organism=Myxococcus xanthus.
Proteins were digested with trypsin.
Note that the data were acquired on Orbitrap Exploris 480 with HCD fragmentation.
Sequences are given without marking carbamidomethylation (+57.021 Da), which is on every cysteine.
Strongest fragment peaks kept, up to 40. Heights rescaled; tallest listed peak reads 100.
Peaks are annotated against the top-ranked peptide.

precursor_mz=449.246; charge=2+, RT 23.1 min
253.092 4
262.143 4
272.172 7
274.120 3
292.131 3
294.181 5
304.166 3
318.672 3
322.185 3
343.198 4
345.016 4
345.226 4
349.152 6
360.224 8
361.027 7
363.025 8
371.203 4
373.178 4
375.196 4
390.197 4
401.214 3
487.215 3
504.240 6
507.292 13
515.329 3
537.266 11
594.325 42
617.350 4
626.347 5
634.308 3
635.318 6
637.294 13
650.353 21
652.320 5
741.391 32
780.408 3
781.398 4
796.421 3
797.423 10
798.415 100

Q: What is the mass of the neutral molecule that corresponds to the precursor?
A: 896.477 Da, from (m/z − 1.00728) × 2.

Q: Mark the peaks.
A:
- 274.120: internal GFS-H2O
- 292.131: internal GFS
- 304.166: b3
- 343.198: y3-NH3
- 349.152: internal SFN
- 360.224: y3
- 371.203: y6^2
- 507.292: y4
- 594.325: y5
- 741.391: y6
- 780.408: y7-H2O
- 781.398: y7-NH3
- 798.415: y7

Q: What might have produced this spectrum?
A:
1. VGFSFNVK, probability 99%

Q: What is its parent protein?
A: D-alanine--D-alanine ligase (BHS09_20155, A0AAE6G1V8), residues 348 to 355; number of other genes with the same peptide: 1.

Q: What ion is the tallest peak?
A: The m/z 798.415 peak is y7, meaning the last 7 residues (GFSFNVK), charge 1+.

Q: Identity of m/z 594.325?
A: At m/z 594.325: y5, corresponding to the last 5 residues (SFNVK), charge 1+.

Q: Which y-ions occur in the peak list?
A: y3, y4, y5, y6 and y7.